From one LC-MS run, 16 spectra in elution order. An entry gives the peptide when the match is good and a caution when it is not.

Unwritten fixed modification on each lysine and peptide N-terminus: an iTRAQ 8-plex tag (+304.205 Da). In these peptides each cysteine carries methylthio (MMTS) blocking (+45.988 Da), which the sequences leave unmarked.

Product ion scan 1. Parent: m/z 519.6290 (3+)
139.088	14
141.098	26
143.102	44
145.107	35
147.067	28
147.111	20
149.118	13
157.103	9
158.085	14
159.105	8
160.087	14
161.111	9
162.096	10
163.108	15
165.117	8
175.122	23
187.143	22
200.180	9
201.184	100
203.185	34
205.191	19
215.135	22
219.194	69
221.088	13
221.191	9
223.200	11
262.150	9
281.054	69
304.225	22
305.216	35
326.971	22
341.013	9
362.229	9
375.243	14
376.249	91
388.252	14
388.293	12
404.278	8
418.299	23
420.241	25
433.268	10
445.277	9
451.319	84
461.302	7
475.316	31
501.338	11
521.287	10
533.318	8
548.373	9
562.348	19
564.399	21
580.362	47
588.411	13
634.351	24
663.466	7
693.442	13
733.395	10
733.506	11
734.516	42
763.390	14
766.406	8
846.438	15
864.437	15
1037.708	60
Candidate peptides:
#1 ASNGETLEK (confident, 99%)
Peak identities: 451.32 is y1 +K, 580.36 is y2 +E, 693.44 is y3 +L, 376.25 is b1 +A, 634.35 is b4 +SNG, 763.39 is b5 +E, 864.44 is b6 +T, 562.35 is y2-18

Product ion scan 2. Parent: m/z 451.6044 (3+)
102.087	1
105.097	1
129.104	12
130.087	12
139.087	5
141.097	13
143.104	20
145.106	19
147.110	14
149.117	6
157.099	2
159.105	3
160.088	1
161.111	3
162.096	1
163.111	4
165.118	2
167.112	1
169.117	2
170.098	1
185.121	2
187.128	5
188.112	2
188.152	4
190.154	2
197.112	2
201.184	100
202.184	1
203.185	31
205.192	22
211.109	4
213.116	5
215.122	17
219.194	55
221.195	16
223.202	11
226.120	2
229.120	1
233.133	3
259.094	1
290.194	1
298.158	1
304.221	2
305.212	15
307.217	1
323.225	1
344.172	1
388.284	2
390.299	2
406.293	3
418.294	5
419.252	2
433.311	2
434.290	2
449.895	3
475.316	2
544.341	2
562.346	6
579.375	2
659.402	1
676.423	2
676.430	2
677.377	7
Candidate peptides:
#1 LGSDPQK (probable, 90%)
Peak identities: 579.38 is y2 +QK, 290.19 is y2^2, 676.43 is y3 +P, 418.29 is b1 +L, 475.32 is b2 +G, 562.35 is b3 +S, 677.38 is b4 +D, 434.29 is y1-17, 659.40 is y3-17, 544.34 is b3-18, 390.30 is a1, 305.21 is cleaved tag

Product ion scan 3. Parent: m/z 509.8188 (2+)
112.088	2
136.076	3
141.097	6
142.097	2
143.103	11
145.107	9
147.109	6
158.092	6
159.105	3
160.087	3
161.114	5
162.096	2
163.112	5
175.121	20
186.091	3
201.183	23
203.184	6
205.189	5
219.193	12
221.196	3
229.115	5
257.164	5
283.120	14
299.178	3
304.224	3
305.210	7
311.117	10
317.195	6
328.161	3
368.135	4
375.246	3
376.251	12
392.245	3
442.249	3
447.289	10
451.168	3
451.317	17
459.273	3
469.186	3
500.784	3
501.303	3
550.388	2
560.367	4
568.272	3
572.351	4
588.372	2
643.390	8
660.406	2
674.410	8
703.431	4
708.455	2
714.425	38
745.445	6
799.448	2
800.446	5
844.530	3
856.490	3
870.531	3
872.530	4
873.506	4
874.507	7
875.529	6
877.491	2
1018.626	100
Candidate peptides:
#1 AALNAVR (confident, 98%)
Peak identities: 175.12 is y1 +R, 459.27 is y4 +NAV, 572.35 is y5 +L, 643.39 is y6 +A, 376.25 is b1 +A, 447.29 is b2 +A, 560.37 is b3 +L, 674.41 is b4 +N, 745.45 is b5 +A, 844.53 is b6 +V, 158.09 is y1-17, 257.16 is y2-17, 442.25 is y4-17, 501.30 is p-17^2, 112.09 is imm. R-17

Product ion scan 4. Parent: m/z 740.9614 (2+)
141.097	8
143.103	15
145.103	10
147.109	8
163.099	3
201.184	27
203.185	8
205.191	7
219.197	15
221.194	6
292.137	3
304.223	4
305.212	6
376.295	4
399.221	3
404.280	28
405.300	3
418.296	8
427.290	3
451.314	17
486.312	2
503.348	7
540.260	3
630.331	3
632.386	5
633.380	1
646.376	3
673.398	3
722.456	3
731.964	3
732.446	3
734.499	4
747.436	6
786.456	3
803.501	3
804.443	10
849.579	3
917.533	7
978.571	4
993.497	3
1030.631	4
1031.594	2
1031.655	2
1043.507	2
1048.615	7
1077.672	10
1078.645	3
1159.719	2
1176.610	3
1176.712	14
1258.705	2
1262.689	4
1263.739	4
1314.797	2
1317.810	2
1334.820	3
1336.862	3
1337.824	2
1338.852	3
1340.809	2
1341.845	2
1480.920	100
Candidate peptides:
#1 VVEDGILK (confident, 99%)
Peak identities: 451.31 is y1 +K, 734.50 is y4 +GIL, 978.57 is y6 +ED, 404.28 is b1 +V, 503.35 is b2 +V, 632.39 is b3 +E, 804.44 is b5 +DG, 917.53 is b6 +I, 731.96 is p-18^2, 732.45 is p-17^2, 1480.92 is p, 305.21 is cleaved tag

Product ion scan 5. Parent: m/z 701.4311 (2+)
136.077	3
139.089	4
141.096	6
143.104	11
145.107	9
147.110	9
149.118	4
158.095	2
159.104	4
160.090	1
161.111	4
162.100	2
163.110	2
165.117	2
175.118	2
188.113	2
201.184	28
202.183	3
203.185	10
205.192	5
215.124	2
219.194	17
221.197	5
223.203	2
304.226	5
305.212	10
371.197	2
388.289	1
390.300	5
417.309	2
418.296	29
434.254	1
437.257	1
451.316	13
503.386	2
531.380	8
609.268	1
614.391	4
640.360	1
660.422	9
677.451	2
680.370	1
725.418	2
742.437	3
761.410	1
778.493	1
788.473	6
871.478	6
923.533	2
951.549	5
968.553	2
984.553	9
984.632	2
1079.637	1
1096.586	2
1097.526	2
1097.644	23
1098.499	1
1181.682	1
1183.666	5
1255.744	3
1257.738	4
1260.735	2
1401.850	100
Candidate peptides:
#1 LLDAAYK (likely, 65%)
Peak identities: 451.32 is y1 +K, 614.39 is y2 +Y, 871.48 is y5 +DAA, 984.55 is y6 +L, 418.30 is b1 +L, 531.38 is b2 +L, 788.47 is b5 +DAA, 951.55 is b6 +Y, 390.30 is a1, 503.39 is a2, 1401.85 is p, 136.08 is imm. Y, 305.21 is cleaved tag

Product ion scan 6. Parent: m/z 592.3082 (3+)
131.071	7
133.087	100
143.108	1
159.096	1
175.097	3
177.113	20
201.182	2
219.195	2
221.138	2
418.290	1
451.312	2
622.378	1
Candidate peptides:
#1 LNNCGMGIGGGK (probable, 90%)
Peak identities: 451.31 is y1 +K, 622.38 is y4 +GGG, 418.29 is b1 +L

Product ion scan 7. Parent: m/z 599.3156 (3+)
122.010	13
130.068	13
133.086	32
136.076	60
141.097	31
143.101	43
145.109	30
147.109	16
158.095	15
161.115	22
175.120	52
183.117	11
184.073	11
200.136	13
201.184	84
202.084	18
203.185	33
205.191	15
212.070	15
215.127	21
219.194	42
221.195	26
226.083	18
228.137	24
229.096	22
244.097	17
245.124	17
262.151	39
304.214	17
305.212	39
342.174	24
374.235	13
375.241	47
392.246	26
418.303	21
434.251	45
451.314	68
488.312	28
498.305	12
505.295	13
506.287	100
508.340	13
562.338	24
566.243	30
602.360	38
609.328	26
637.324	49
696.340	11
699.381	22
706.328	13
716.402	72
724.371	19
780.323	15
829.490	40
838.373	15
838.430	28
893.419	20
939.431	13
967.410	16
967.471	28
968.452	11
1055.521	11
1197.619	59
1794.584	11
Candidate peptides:
#1 SGGMSNELNNIISR (confident, 99%)
Peak identities: 175.12 is y1 +R, 262.15 is y2 +S, 375.24 is y3 +I, 488.31 is y4 +I, 602.36 is y5 +N, 716.40 is y6 +N, 829.49 is y7 +L, 392.25 is b1 +S, 506.29 is b3 +GG, 637.32 is b4 +M, 724.37 is b5 +S, 158.10 is y1-17, 245.12 is y2-17, 699.38 is y6-17, 305.21 is cleaved tag

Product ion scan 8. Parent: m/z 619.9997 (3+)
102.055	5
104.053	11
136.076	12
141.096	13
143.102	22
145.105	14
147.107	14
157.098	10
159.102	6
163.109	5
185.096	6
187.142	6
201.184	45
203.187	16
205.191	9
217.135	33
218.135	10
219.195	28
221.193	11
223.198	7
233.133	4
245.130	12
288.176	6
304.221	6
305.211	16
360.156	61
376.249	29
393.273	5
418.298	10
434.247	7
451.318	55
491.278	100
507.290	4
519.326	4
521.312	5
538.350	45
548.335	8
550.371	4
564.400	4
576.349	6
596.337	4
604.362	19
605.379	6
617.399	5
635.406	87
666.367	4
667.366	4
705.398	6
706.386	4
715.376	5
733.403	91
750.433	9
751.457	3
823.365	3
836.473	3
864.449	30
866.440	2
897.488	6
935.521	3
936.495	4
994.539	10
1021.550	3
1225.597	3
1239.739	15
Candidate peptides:
#1 ADIEMPFDPSK (confident, 99%)
Peak identities: 451.32 is y1 +K, 538.35 is y2 +S, 635.41 is y3 +P, 750.43 is y4 +D, 897.49 is y5 +F, 994.54 is y6 +P, 376.25 is b1 +A, 491.28 is b2 +D, 604.36 is b3 +I, 733.40 is b4 +E, 864.45 is b5 +M, 617.40 is y3-18, 217.14 is int. PF-28, 245.13 is int. PF, 360.16 is int. PFD, 102.06 is imm. E, 104.05 is imm. M, 305.21 is cleaved tag

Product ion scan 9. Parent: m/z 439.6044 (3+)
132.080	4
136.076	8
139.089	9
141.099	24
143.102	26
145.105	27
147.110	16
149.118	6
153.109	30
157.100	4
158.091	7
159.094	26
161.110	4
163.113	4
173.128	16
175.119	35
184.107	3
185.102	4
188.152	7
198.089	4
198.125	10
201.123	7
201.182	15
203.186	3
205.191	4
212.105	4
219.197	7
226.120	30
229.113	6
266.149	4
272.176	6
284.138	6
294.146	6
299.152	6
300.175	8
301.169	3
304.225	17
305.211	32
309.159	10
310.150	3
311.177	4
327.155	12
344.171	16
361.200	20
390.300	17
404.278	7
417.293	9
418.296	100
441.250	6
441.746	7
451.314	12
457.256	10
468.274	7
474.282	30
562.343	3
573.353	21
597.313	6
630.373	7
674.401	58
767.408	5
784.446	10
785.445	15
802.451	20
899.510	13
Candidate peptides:
#1 IPQTVLWR (confident, 99%)
Peak identities: 175.12 is y1 +R, 361.20 is y2 +W, 474.28 is y3 +L, 573.35 is y4 +V, 674.40 is y5 +T, 802.45 is y6 +Q, 899.51 is y7 +P, 418.30 is b1 +I, 158.09 is y1-17, 344.17 is y2-17, 457.26 is y3-17, 784.45 is y6-18, 441.25 is y7-18^2, 441.75 is y7-17^2, 390.30 is a1, 173.13 is int. TV-28, 198.13 is int. PQ-28, 201.12 is int. TV, 226.12 is int. PQ, 159.09 is imm. W, 305.21 is cleaved tag

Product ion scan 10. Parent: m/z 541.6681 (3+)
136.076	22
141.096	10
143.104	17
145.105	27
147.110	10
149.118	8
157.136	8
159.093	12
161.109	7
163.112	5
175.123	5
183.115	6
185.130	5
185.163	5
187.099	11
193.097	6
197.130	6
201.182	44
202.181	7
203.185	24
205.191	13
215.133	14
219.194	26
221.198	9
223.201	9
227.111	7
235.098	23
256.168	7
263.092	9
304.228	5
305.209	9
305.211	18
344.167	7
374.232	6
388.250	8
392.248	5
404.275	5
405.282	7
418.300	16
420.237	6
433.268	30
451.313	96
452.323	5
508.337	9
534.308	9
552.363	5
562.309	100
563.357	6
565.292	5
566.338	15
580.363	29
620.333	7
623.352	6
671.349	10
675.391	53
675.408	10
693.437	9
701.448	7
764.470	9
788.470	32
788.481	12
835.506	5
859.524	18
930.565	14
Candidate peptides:
#1 QEILAALEK (confident, 99%)
Peak identities: 451.31 is y1 +K, 580.36 is y2 +E, 693.44 is y3 +L, 764.47 is y4 +A, 835.51 is y5 +A, 433.27 is b1 +Q, 562.31 is b2 +E, 675.39 is b3 +I, 788.48 is b4 +L, 859.52 is b5 +A, 930.57 is b6 +A, 374.23 is y4-17^2, 405.28 is a1, 534.31 is a2, 305.21 is cleaved tag

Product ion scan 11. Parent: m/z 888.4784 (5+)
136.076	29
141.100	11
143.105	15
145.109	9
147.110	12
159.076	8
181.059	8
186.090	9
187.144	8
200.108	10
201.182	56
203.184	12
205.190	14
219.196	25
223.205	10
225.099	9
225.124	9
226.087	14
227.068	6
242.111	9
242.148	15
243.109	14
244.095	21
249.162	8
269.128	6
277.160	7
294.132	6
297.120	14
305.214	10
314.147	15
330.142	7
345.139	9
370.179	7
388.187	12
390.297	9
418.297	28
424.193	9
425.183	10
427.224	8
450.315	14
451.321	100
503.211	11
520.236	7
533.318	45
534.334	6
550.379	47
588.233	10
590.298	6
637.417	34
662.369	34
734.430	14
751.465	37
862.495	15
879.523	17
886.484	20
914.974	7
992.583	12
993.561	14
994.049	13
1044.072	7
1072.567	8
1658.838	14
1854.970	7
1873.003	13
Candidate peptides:
#1 IDEPLEGSEDRIITITGTQDQIQNAQYLLQNSVK (probable, 90%)
Peak identities: 451.32 is y1 +K, 550.38 is y2 +V, 637.42 is y3 +S, 751.47 is y4 +N, 879.52 is y5 +Q, 734.43 is y10^2, 418.30 is b1 +I, 533.32 is b2 +D, 662.37 is b3 +E, 1658.84 is b12, 886.48 is b13^2 +I, 1873.00 is b14 +T, 1044.07 is b16^2 +IT, 1072.57 is b17^2 +G, 862.50 is y5-17, 1854.97 is b14-18, 390.30 is a1, 159.08 is int. TG, 242.15 is int. QI, 243.11 is int. QN, 244.10 is int. QD, 314.15 is int. QNA, 330.14 is int. QNS, 345.14 is int. TQD, 136.08 is imm. Y, 305.21 is cleaved tag

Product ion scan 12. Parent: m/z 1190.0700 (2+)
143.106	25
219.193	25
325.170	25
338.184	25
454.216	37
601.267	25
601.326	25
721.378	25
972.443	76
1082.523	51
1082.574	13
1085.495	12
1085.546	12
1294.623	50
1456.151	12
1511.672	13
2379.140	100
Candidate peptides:
#1 CFIEEIPDETMVIGNYR (probable, 90%)
Peak identities: 338.18 is y2 +YR, 1082.52 is y9, 1294.62 is y11 +PD, 454.22 is b1 +C, 601.27 is b2 +F, 972.44 is b5 +IEE, 1085.55 is b6 +I, 2379.14 is p

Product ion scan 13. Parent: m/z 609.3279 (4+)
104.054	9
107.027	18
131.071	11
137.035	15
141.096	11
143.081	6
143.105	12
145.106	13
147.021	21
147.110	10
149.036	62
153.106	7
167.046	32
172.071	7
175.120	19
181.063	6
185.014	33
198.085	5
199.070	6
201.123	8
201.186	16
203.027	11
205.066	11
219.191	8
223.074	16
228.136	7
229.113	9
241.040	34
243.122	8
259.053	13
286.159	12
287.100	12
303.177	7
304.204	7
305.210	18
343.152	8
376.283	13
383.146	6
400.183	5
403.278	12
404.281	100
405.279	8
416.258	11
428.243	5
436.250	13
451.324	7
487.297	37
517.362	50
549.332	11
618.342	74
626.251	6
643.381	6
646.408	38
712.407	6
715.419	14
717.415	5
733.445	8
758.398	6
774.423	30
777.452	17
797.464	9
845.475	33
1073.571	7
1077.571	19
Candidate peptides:
#1 VIESTQDLGNDLAGVMALQR (confident, 99%)
Peak identities: 175.12 is y1 +R, 303.18 is y2 +Q, 416.26 is y3 +L, 487.30 is y4 +A, 618.34 is y5 +M, 717.42 is y6 +V, 774.42 is y7 +G, 845.48 is y8 +A, 1073.57 is y10 +DL, 404.28 is b1 +V, 517.36 is b2 +I, 646.41 is b3 +E, 733.45 is b4 +S, 1077.57 is b7 +TQD, 715.42 is b4-18, 376.28 is a1, 172.07 is int. GN, 228.14 is int. AGV, 287.10 is int. GND, 400.18 is int. DLGN, 104.05 is imm. M, 305.21 is cleaved tag

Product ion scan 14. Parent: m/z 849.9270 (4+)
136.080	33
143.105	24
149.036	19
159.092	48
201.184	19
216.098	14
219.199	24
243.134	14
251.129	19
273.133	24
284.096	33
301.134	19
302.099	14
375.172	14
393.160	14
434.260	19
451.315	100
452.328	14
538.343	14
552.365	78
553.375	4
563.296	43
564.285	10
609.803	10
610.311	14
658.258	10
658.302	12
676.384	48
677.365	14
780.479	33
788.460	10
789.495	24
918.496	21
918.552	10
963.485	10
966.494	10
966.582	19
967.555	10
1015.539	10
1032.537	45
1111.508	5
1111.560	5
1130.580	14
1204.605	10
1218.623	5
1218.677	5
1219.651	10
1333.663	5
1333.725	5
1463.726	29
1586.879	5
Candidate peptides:
#1 EEILENWNMFVGSQATNYGEDLTK (probable, 90%)
Peak identities: 451.32 is y1 +K, 552.37 is y2 +T, 780.48 is y4 +DL, 434.26 is b1 +E, 563.30 is b2 +E, 676.38 is b3 +I, 918.50 is b5 +LE, 1032.54 is b6 +N, 1218.62 is b7 +W, 1463.73 is b9 +NM, 1015.54 is b6-17, 216.10 is int. SQ, 243.13 is int. EI, 302.10 is int. GED, 393.16 is int. NMF, 159.09 is imm. W

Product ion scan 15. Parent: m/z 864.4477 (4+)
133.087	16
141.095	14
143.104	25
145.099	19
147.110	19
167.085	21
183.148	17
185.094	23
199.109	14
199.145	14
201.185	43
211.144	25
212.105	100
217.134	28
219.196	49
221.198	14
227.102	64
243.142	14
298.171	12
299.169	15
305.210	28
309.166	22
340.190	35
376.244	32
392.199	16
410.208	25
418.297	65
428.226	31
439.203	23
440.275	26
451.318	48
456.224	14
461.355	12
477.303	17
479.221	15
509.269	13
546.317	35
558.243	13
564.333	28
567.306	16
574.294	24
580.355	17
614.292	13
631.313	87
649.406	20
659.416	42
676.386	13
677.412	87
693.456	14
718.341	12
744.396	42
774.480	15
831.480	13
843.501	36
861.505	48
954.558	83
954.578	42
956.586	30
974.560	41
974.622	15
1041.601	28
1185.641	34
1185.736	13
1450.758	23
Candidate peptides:
#1 ATSLPSIPNPFPELCSPPSQSPILGGPSSAR (probable, 90%)
Peak identities: 574.29 is y6, 631.31 is y7 +G, 744.40 is y8 +L, 1450.76 is y15, 376.24 is b1 +A, 477.30 is b2 +T, 564.33 is b3 +S, 677.41 is b4 +L, 774.48 is b5 +P, 861.51 is b6 +S, 614.29 is y7-17, 546.32 is b3-18, 659.42 is b4-18, 843.50 is b6-18, 956.59 is b7-18, 212.11 is int. GGP, 456.22 is int. PNPF, 509.27 is int. PSIPN, 305.21 is cleaved tag

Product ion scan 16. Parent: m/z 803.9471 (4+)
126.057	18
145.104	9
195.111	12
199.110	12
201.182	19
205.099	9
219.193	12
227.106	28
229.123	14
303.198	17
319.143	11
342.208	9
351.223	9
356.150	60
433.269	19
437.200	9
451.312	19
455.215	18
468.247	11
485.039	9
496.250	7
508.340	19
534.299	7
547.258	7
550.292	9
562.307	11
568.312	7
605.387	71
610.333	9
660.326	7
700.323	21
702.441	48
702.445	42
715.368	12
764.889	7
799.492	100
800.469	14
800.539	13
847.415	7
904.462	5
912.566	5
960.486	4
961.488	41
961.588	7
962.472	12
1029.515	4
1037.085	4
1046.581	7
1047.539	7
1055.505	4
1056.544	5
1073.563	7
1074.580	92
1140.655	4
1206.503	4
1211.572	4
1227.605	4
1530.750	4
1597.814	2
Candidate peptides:
#1 QEGLDGGLPEEVLFGNLDLLPPPGK (probable, 90%)
Peak identities: 451.31 is y1 +K, 508.34 is y2 +G, 605.39 is y3 +P, 303.20 is y3^2, 702.45 is y4 +P, 799.49 is y5 +P, 912.57 is y6 +L, 433.27 is b1 +Q, 562.31 is b2 +E, 904.46 is b6, 961.49 is b7 +G, 1074.58 is b8 +L, 1056.54 is b8-18, 195.11 is int. PP

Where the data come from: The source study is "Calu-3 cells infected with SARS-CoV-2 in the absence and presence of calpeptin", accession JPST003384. Organism of origin: Homo sapiens. Experimental condition: strain: Calu-3; material: cells. Protein digestion was performed with trypsin. MS instrument: TripleTOF 5600.